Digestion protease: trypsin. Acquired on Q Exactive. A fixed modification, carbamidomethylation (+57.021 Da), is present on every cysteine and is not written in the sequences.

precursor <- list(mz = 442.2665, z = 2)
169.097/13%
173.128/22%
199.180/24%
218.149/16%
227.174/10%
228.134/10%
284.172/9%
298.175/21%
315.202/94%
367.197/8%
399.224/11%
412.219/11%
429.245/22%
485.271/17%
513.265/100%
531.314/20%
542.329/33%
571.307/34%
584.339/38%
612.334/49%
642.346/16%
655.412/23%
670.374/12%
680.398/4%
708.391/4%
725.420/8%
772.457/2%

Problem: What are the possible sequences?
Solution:
  LLDLNPAK | near certain, 99%

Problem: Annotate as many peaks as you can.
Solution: 218.149 y2 | 315.202 y3 | 429.245 y4 | 542.329 y5 | 227.174 b2 | 298.175 y3-NH3 | 412.219 y4-NH3 | 199.180 a2

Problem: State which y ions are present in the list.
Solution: y2, y3, y4 and y5.

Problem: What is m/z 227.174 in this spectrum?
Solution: m/z 227.174: b2, the first 2 residues (LL), charge 1+.